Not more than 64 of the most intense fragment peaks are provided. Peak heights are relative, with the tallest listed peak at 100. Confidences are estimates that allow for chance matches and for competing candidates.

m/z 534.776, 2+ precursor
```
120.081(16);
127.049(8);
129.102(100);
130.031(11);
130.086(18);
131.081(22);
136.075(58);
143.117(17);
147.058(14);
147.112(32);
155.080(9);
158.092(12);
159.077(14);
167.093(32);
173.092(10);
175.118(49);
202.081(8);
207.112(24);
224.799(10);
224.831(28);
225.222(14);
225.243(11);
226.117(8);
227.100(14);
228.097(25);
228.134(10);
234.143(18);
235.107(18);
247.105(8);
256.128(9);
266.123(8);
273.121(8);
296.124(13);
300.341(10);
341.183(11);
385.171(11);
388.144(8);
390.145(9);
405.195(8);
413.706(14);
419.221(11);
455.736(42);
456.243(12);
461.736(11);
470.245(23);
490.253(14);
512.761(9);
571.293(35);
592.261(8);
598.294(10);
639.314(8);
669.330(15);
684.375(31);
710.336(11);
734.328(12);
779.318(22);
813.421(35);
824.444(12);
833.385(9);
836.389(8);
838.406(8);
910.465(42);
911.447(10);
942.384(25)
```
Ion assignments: 131.081 (a1) | 158.092 (y1-NH3) | 159.077 (b1) | 175.118 (y1) | 228.134 (a2) | 256.128 (b2) | 385.171 (b3) | 455.736 (y8++) | 470.245 (y4) | 571.293 (y5) | 684.375 (y6) | 813.421 (y7) | 910.465 (y8)
Top hit: [+57.0215]-TPELTSHAR (prob. 90%)
PTMs: carbamidomethylation on the N-terminus
Molecular formula: C44H73N15O16
Matched intensity: 29%
Bonds covered: 6 of 8
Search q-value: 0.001
Measured neutral mass: 1067.537 Da
Order not fixed by the main ion series: S6-A8

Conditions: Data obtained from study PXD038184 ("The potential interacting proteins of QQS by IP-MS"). The sample under study is from Arabidopsis thaliana. Sample details: material: anthers; time: flower stage 12-15; extract: immunoprecipitate. Proteins were digested with trypsin. Instrument and fragmentation method: LTQ, HCD.